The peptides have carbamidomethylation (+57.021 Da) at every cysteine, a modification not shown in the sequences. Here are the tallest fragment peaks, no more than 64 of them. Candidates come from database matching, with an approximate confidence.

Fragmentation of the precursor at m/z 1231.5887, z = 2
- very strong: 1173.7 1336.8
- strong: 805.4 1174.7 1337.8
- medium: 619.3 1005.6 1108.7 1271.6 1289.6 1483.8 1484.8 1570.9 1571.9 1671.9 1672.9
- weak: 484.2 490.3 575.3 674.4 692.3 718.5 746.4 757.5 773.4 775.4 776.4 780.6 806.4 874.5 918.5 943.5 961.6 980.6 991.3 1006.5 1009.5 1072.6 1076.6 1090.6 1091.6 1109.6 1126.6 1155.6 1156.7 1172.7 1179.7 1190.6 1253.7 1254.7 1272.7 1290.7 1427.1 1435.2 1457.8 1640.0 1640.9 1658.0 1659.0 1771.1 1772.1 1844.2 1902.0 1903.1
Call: VSLTCMVTSFYPASISVEWER [99%]
Modified residues: only the fixed ones; Elemental formula: C110H168N26O34S2; Calculated mass: 2461.1658 Da; Explained intensity: 87%; Cleavages seen: 13 of 20; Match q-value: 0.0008
Identified fragments: y3 = 490.3, y4 = 619.3, y5 = 718.5, y6 = 805.4, y7 = 918.5, y8 = 1005.6, y9 = 1076.6, y10 = 1173.7, y11 = 1336.8, y12 = 1483.8, y13 = 1570.9, y14 = 1671.9, y15 = 1771.1, b10 = 1126.6, b11 = 1289.6, b13 = 1457.8, b15 = 1658.0, y10-H2O = 1155.6, b6-H2O = 674.4, b7-H2O = 773.4, b8-H2O = 874.5, b9-H2O = 961.6, b10-H2O = 1108.7, b11-H2O = 1271.6, b15-H2O = 1640.0, y6 isotope = 806.4, y8 isotope = 1006.5, y10 isotope = 1174.7, b11-H2O isotope = 1272.7, b11 isotope = 1290.7, y11 isotope = 1337.8, y12 isotope = 1484.8, y13 isotope = 1571.9, b15 isotope = 1659.0, y14 isotope = 1672.9, y15 isotope = 1772.1

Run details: Organisms in this study: Mus musculus and Rattus norvegicus. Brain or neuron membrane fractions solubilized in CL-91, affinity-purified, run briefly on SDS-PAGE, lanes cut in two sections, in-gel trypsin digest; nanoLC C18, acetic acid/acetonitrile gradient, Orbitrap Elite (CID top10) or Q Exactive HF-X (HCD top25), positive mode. The protease used was trypsin. Ion dissociation was performed by CID. MS2 resolution: low (0.5 m/z tolerance).